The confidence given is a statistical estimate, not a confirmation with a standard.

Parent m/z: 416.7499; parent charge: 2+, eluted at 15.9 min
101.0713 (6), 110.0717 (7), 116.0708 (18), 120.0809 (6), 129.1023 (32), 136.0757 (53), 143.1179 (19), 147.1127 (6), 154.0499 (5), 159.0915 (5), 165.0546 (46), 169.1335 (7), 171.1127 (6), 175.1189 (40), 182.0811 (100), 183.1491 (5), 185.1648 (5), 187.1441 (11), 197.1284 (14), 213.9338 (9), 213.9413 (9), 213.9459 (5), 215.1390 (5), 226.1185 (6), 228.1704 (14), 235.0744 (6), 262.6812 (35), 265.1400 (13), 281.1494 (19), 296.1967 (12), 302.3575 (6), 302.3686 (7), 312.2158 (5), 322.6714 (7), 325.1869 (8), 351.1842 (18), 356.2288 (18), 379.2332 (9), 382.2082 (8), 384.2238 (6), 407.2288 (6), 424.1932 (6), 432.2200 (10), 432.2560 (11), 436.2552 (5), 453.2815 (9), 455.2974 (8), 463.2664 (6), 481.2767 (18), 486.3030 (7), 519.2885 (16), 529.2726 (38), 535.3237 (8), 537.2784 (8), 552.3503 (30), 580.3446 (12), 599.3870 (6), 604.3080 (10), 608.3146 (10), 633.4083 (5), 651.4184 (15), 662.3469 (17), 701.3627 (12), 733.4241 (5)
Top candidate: VKQPVVY
Certainty: very high
Elemental formula: C40H65N9O10
Calculated mass: 831.4854 Da
Error: -0.2 ppm
Share of listed intensity explained: 34%
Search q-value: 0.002
Measured neutral mass: 831.485 Da
Peptide ends: one end was not made by the enzyme
What each peak is:
imm(Q) 101.0713
imm(Y) 136.0757
y1 182.0811
b2 228.1704
y2 281.1494
internal-PVV 296.1967
internal-QPV 325.1869
b3 356.2288
b4-17 436.2552
b4 453.2815
b5-17 535.3237
b5 552.3503
b6-18 633.4083
b6 651.4184
y6 733.4241

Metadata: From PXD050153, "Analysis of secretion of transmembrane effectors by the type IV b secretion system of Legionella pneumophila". The sample originates from Legionella pneumophila. Proteolysis: trypsin. MS2 spectra: HCD, acquired on Q Exactive.